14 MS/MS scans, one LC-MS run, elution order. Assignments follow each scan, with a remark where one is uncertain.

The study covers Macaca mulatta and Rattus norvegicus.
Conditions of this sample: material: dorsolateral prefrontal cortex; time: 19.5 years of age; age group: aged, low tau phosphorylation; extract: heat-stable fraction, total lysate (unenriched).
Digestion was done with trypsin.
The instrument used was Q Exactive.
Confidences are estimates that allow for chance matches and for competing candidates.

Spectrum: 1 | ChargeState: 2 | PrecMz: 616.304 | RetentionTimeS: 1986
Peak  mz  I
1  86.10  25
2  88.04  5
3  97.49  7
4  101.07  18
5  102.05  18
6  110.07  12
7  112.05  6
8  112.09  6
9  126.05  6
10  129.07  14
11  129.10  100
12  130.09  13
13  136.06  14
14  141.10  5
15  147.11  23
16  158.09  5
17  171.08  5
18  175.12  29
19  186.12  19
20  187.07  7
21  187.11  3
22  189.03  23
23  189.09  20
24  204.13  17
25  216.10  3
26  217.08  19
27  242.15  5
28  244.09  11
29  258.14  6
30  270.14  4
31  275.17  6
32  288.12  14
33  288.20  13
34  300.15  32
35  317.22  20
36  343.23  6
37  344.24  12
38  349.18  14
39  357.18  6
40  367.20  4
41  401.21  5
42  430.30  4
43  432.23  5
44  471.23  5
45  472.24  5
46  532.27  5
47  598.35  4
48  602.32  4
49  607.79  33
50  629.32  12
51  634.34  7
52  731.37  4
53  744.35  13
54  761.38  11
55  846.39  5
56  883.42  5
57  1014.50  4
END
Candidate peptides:
1) SEAAKDVEPER isolated at M+1: 0.99
Molecular formula: C50H83N15O21
Theoretical neutral mass: 1229.5888 Da
Share of listed intensity explained: 22%
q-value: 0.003
From protein: Mitochondrial proton/calcium exchanger protein (LETM1, H9FUB2)
Location: 489-499
Fragment annotation:
88.04  imm D
102.05  imm E
112.09  imm R-NH3
158.09  y1-NH3
175.12  y1
189.09  a2
217.08  b2
288.12  b3
401.21  y3
472.24  y8++
629.32  y5
744.35  y6
1014.50  y9

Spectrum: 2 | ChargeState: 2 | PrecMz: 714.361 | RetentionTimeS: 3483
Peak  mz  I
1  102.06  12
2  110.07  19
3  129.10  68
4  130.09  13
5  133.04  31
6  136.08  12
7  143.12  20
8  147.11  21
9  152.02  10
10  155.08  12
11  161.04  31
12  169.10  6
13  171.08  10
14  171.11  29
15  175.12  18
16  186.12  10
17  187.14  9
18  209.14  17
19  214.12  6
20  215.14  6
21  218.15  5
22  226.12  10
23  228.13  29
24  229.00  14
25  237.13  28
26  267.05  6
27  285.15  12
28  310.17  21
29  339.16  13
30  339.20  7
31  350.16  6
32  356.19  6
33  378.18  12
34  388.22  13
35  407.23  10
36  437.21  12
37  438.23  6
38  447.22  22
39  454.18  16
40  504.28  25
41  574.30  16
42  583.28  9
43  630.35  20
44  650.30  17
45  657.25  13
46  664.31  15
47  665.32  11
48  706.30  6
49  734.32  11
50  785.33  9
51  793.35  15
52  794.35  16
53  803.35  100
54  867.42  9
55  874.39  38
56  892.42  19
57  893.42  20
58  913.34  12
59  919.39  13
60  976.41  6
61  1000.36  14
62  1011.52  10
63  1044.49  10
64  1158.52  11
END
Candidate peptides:
1) AVVNGLAPGSN(deam)GQDK: 0.95
Molecular formula: C59H98N18O23
Theoretical neutral mass: 1426.7052 Da
Share of listed intensity explained: 35%
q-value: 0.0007
Fragment annotation:
129.10  y1-H2O
130.09  y1-NH3
143.12  a2
147.11  y1
171.11  b2
226.12  APG internal
285.15  NGL internal
339.20  GLAP internal
356.19  NGLA internal
447.22  y4
706.30  y7
785.33  y8-H2O
803.35  y8
874.39  y9
1044.49  y11

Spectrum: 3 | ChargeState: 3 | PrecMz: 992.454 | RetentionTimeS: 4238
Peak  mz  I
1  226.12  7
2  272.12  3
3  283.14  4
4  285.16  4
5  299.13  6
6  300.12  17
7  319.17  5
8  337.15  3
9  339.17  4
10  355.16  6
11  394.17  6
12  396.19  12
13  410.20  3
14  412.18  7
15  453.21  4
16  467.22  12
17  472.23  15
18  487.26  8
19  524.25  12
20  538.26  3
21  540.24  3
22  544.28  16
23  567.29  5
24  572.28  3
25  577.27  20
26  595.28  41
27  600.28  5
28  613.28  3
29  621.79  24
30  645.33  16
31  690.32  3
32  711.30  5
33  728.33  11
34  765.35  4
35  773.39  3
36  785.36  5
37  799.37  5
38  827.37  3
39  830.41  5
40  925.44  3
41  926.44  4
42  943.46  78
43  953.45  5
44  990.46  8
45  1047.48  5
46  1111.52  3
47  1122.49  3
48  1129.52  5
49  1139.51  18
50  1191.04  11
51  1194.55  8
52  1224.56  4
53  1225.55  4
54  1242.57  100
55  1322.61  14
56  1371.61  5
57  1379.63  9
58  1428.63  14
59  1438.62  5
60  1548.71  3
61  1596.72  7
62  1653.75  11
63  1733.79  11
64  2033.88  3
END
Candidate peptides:
1) GPP(ox)GAAGAP(ox)GPQGFQGPAGEP(ox)GEP(ox)GQTGPAGSR: 0.70
2) something unlisted: 0.30
Fragment annotation:
226.12  PQ internal
283.14  GPQ internal
299.13  P(ox)GQ internal
300.12  GEP(ox) internal
319.17  y3
339.17  PP(ox)GA internal
355.16  PAGE internal
396.19  b5
410.20  PP(ox)GAA internal
453.21  P(ox)GPQG internal
467.22  b6
472.23  y10++
487.26  y5
524.25  b7
544.28  y6
567.29  a8
577.27  b8-H2O
595.28  b8
600.28  P(ox)GPQGF internal
621.79  y13++
645.33  y7
690.32  b9-H2O
765.35  b10
773.39  y8
827.37  y18++
830.41  y9
925.44  y10-H2O
926.44  y10-NH3
943.46  y10
990.46  b12
1047.48  b13
1111.52  y12-H2O
1129.52  y12
1191.04  y25++
1194.55  b14
1224.56  y13-H2O
1225.55  y13-H2O M+1
1242.57  y13
1322.61  b15
1371.61  y14
1379.63  b16
1428.63  y15
1596.72  y17
1653.75  y18
1733.79  b20

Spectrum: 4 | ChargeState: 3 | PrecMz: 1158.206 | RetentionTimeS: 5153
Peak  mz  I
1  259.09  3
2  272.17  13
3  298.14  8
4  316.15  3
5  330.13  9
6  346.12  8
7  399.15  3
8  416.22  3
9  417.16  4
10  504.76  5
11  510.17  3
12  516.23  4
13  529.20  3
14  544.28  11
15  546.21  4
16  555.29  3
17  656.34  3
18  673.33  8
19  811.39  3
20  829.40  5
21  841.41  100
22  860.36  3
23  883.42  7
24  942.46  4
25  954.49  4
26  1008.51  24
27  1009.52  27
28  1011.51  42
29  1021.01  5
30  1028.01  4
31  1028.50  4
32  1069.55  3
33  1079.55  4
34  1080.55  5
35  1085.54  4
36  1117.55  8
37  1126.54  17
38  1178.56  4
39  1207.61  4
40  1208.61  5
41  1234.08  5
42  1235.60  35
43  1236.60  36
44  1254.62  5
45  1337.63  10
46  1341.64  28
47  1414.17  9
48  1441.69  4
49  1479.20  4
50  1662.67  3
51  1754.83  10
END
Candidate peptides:
1) VSEEAESQQQWDTAKGEQVSQN(deam)GLPAEQGSPR isolated at M+1: 0.90
Molecular formula: C143H223N43O58
Theoretical neutral mass: 3470.5822 Da
Share of listed intensity explained: 64%
Fragment annotation:
259.09  EE internal
272.17  y2
298.14  b3-H2O
316.15  b3
330.13  EEA internal
346.12  SEE internal
416.22  y4
417.16  SEEA internal
516.23  b5
544.28  y5
673.33  y6
841.41  y8
860.36  b8
954.49  y9
1011.51  y10
1028.01  y20++
1126.54  y11
1178.56  y22++
1234.08  y23-NH3++
1236.60  y12-H2O
1254.62  y12
1341.64  y13
1414.17  y26++
1754.83  y17

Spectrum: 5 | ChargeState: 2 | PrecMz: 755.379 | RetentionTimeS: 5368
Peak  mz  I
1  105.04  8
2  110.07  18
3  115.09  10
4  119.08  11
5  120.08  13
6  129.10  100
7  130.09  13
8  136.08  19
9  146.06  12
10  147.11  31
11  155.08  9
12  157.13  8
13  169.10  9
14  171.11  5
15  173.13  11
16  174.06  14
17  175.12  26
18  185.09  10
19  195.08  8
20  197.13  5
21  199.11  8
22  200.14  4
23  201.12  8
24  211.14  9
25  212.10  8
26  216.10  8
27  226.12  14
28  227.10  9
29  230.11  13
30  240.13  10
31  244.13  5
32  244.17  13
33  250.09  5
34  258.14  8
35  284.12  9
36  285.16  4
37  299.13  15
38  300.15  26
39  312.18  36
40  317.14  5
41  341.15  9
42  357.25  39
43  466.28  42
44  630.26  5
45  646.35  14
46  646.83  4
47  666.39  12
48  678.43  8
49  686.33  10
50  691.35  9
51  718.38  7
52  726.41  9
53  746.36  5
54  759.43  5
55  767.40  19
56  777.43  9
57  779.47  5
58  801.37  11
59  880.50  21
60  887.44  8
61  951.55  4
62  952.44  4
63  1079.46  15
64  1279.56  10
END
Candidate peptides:
1) AKDTFLDQEISNK isolated at M+1: 0.35
2) AGYGGSHISGYATLR: 0.20
3) AKDTFLDQEISN(deam)K: 0.05
4) something unlisted: 0.40
Fragment annotation (first sequence):
120.08  imm F
129.10  y1-H2O
130.09  y1-NH3
147.11  y1
200.14  b2
244.13  y2-NH3
718.38  y6
746.36  precursor-NH3++

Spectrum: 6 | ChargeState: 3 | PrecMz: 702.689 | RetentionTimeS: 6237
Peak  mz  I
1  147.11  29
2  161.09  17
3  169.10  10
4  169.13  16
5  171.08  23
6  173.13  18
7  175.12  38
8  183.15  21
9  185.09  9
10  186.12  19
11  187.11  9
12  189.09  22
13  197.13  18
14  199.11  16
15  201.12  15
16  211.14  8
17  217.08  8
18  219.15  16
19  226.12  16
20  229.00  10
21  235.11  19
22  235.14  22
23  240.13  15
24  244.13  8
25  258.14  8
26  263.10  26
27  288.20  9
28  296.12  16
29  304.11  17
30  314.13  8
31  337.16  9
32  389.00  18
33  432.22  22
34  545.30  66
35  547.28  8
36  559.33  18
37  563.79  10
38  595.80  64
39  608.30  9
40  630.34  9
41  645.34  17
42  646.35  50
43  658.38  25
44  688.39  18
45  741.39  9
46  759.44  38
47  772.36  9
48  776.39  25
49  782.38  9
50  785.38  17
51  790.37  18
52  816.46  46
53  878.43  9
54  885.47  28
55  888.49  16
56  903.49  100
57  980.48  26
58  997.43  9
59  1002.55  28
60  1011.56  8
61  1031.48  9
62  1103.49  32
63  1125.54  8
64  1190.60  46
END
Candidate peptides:
1) DKATLTC(cam)PSEVSGTILQER isolated at M+1: 0.99
Molecular formula: C87H149N25O33S
Theoretical neutral mass: 2104.0470 Da
Share of listed intensity explained: 38%
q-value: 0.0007
Fragment annotation:
175.12  y1
226.12  b2-H2O
244.13  b2
296.12  PSE-H2O internal
314.13  PSE internal
432.22  y3
545.30  y4
630.34  b6
658.38  y5
759.44  y6
772.36  b7-H2O
790.37  b7
816.46  y7
885.47  y8-H2O
903.49  y8
1002.55  y9
1103.49  b10

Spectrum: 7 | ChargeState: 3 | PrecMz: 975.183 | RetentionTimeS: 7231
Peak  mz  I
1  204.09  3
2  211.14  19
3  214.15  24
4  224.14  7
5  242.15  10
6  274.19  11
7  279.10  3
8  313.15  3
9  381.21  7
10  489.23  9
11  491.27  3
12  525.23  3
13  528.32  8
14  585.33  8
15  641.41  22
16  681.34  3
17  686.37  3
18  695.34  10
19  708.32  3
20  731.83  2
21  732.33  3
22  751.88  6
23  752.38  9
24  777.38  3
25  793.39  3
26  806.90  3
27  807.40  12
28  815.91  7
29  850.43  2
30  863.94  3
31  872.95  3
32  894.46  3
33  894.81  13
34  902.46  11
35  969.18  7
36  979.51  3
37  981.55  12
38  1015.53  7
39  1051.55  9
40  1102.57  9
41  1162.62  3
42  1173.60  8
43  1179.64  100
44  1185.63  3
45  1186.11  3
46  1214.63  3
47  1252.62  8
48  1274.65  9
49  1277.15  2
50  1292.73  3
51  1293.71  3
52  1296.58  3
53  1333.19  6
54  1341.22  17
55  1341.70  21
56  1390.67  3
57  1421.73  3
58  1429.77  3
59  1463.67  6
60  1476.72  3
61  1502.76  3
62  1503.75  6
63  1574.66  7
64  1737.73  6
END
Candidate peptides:
1) QLPSAGPDKN(deam)LVTGDHIPTPQDLPQRK: 0.65
2) QLPSAGPDKNLVTGDHIPTPQDLPQRK isolated at M+1: 0.05
3) something unlisted: 0.30
Deamidation and a 13C precursor both add about 1 Da.
Fragment annotation (first sequence):
211.14  LP internal
214.15  a2
224.14  b2-H2O
242.15  b2
313.15  PSAG internal
491.27  y8++
525.23  PSAGPD internal
528.32  y4
641.41  y5
807.40  b16-H2O++
863.94  b17-H2O++
894.46  b9
969.18  precursor-H2O+++
981.55  y8
1015.53  y18++
1162.62  y10-NH3
1179.64  y10
1292.73  y11
1341.70  y25++
1429.77  y12
1476.72  b15-H2O

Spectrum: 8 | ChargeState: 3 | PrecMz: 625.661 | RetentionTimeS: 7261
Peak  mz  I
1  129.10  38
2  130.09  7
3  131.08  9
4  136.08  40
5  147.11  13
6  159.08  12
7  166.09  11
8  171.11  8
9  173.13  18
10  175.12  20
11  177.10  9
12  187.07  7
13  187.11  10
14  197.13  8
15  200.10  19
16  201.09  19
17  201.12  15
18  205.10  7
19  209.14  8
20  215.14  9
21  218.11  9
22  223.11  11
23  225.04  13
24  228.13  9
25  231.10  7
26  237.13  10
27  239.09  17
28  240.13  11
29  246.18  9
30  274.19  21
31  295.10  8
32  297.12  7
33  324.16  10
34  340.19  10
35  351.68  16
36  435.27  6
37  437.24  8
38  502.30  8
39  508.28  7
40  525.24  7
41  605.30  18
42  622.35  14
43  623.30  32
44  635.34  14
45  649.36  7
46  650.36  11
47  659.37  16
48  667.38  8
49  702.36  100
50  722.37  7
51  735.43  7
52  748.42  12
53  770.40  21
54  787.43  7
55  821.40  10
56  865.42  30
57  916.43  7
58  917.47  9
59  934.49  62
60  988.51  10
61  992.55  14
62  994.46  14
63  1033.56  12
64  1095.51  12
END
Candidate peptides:
1) QKAPLEITEYPCVEVR: 0.99
Molecular formula: C83H135N21O26S
Theoretical neutral mass: 1873.9608 Da
Share of listed intensity explained: 36%
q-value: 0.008
Fragment annotation:
136.08  imm Y
175.12  y1
240.13  b2-NH3
274.19  y2
340.19  PLE internal
351.68  y6++
502.30  y4
605.30  y5
649.36  b6-H2O
650.36  b6-NH3
667.38  b6
702.36  y6
865.42  y7
992.55  b9-H2O
994.46  y8
1095.51  y9

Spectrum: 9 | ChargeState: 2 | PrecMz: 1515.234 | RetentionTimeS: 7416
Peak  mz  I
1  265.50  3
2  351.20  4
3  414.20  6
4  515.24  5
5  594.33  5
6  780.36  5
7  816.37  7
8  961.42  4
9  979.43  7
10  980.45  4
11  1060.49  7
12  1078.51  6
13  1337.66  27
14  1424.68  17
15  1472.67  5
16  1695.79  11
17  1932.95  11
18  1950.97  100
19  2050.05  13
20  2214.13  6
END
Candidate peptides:
1) TEATQGLDYVPSAGTISPTSSLEEDKGFK isolated at M+1: 0.90
Molecular formula: C131H206N32O50
Theoretical neutral mass: 3027.4561 Da
Share of listed intensity explained: 84%
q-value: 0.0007
Fragment annotation:
351.20  y3
414.20  QGLD internal
594.33  y5
816.37  b8
961.42  b9-H2O
979.43  b9
1060.49  b10-H2O
1078.51  b10
1337.66  y12
1424.68  y13
1932.95  y19-H2O
1950.97  y19
2050.05  y20

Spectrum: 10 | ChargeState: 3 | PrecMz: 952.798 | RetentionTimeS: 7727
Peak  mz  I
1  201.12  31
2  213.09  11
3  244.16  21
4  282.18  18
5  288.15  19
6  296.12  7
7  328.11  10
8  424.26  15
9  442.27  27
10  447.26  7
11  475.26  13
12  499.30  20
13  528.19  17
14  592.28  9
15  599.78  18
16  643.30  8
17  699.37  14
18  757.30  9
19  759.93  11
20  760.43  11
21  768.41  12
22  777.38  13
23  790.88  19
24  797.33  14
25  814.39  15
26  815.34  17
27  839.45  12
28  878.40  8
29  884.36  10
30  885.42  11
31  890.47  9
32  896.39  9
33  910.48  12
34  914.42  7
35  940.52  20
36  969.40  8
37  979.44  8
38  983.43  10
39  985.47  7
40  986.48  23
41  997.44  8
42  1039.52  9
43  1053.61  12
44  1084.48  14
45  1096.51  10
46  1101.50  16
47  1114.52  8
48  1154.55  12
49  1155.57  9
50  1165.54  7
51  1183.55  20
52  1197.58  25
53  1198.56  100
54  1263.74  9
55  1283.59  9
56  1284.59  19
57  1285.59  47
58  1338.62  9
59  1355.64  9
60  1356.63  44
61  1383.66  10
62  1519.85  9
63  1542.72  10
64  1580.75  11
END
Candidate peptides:
1) SLSPDDAESLSVLSVASPDTAN(deam)QEPTPK: 0.95
Molecular formula: C120H194N30O50
Theoretical neutral mass: 2855.3560 Da
Share of listed intensity explained: 57%
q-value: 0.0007
Fragment annotation:
201.12  b2
213.09  PD internal
244.16  y2
288.15  b3
328.11  PDD internal
424.26  y4-H2O
442.27  y4
528.19  PDDAE internal
599.78  y11++
643.30  y12++
699.37  y6
797.33  b8-H2O
814.39  y7
815.34  b8
884.36  b9-H2O
885.42  y8
986.48  y9
997.44  b10-H2O
1084.48  b11-H2O
1101.50  y10
1183.55  b12-H2O
1198.56  y11
1285.59  y12
1338.62  y13-H2O
1356.63  y13
1383.66  b14-H2O
1542.72  y15

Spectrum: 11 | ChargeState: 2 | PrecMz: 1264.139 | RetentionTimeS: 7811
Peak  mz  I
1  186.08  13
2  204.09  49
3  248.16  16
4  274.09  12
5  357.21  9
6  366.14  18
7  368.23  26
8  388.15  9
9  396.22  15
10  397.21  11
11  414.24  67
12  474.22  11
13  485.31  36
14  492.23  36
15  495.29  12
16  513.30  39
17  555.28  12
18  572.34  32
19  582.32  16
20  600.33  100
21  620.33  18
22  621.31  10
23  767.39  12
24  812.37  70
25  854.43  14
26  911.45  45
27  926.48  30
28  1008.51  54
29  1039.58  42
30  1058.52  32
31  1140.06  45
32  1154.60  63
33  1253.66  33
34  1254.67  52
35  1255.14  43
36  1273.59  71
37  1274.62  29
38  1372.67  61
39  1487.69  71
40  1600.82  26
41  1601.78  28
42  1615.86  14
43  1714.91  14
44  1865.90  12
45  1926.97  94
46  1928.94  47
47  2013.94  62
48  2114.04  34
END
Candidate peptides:
1) KLGDVSPTQIDVSQFGSFKEDTK isolated at M+1: 0.99
Molecular formula: C111H176N28O39
Theoretical neutral mass: 2525.2649 Da
Share of listed intensity explained: 72%
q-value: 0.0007
Fragment annotation:
248.16  y2
396.22  b4-H2O
397.21  b4-NH3
414.24  b4
474.22  y4-H2O
485.31  a5
492.23  y4
495.29  b5-H2O
513.30  b5
572.34  a6
582.32  b6-H2O
600.33  b6
620.33  y5
767.39  y6
854.43  y7
911.45  y8
926.48  b9
1039.58  b10
1058.52  y9
1140.06  b21++
1154.60  b11
1253.66  b12
1254.67  b12 M+1
1255.14  precursor-NH3++
1273.59  y11
1372.67  y12
1487.69  y13
1615.86  b15
1926.97  y17
2013.94  y18

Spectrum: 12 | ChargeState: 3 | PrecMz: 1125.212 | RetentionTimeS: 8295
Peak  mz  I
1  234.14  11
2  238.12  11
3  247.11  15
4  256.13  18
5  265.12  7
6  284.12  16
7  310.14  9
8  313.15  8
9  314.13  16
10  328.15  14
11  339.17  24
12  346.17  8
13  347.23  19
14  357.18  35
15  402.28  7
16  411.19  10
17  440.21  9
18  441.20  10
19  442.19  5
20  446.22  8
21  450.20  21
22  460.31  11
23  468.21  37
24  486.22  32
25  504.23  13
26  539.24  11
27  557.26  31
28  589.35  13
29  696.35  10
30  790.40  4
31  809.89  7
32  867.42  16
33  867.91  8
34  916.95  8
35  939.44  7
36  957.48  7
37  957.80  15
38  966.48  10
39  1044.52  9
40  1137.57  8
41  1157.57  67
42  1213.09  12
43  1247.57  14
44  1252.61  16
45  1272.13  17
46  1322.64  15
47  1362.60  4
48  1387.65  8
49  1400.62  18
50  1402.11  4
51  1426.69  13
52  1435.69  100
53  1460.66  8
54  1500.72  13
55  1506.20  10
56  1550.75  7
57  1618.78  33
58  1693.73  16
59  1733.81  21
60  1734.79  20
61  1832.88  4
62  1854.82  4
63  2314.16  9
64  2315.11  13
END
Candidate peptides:
1) ATTTEPETTQPEGVVVN(deam)GREEEQTAEEILSK: 0.90
Molecular formula: C140H229N37O59
Theoretical neutral mass: 3372.6056 Da
Share of listed intensity explained: 59%
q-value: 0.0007
From protein: Adducin 2 (ADD2, F7CGX1)
Location: 634-664
Fragment annotation:
234.14  y2
256.13  b3-H2O
284.12  PEG internal
310.14  TEP-H2O internal
328.15  TEP internal
347.23  y3
357.18  b4-H2O
460.31  y4
486.22  b5-H2O
504.23  b5
557.26  PETTQ internal
589.35  y5
809.89  y14++
867.42  y15++
916.95  y16++
957.48  y17-H2O++
966.48  y17++
1044.52  y19++
1157.57  y21++
1213.09  y22-NH3++
1272.13  y23++
1322.64  y24++
1387.65  y12-H2O
1426.69  y26-H2O++
1435.69  y26++
1550.75  y28++
1618.78  y14
1733.81  y15
1832.88  y16
2314.16  y21

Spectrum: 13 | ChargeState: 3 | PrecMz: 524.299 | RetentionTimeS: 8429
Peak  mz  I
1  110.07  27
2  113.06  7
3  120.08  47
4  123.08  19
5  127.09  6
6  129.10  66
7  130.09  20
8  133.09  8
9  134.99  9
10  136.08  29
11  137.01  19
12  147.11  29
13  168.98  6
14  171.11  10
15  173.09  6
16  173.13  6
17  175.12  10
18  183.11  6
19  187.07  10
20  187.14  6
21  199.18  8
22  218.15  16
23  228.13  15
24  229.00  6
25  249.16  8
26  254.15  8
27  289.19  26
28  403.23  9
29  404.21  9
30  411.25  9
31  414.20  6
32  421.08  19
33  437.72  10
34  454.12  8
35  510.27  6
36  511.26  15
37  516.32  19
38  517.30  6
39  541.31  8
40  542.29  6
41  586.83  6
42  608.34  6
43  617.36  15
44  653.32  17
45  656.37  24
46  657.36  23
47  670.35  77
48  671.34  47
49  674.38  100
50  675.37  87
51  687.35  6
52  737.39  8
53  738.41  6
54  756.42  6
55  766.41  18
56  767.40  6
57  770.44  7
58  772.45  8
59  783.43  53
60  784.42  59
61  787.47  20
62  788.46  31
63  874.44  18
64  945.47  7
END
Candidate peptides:
1) KQN(deam)LGELIGTLNAAK: 0.65
2) KQ(deam)NLGELIGTLNAAK: 0.35
The doubt is over which residue is modified.
Fragment annotation (first sequence):
120.08  b2-H2O++
129.10  y1-H2O
130.09  y1-NH3
147.11  y1
171.11  LG internal
187.07  GE internal
218.15  y2
228.13  LN internal
289.19  y3
403.23  y4
414.20  QN(deam)LG internal
516.32  y5
542.29  b5
617.36  y6
653.32  b6-H2O
656.37  y7-H2O
657.36  y7-NH3
671.34  b6
674.38  y7
756.42  a7
766.41  b7-H2O
767.40  b7-NH3
770.44  y8-NH3
784.42  b7
787.47  y8

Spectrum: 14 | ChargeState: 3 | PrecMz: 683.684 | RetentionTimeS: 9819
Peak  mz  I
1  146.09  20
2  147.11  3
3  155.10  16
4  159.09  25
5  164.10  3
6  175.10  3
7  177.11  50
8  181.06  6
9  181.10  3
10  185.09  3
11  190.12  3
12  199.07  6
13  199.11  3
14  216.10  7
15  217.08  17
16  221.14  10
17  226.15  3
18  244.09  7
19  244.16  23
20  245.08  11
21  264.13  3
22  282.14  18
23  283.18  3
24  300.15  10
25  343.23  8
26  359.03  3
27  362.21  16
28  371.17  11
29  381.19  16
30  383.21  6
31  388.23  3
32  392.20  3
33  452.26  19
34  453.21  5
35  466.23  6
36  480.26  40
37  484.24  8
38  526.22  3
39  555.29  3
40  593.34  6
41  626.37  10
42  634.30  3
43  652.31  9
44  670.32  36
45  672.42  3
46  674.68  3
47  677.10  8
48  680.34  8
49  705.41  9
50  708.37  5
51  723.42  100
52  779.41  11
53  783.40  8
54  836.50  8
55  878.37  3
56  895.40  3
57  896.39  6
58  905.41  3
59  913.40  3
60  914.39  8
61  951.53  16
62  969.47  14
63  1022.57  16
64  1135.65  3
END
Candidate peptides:
1) N(deam)EPTTPSWLADIPPWVPK: 0.90
Molecular formula: C97H141N21O28
Theoretical neutral mass: 2048.0255 Da
Share of listed intensity explained: 58%
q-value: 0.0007
Fragment annotation:
147.11  y1
159.09  imm W
217.08  a2
226.15  y2-H2O
244.16  y2
245.08  b2
282.14  PTT-H2O internal
300.15  PTT internal
343.23  y3
362.21  y6++
371.17  PSW internal
381.19  PPW internal
383.21  PWV internal
480.26  PPWV internal
526.22  b5-H2O
555.29  PSWLA internal
626.37  y5
670.32  PTTPSW internal
723.42  y6
836.50  y7
914.39  b8
951.53  y8
1022.57  y9
1135.65  y10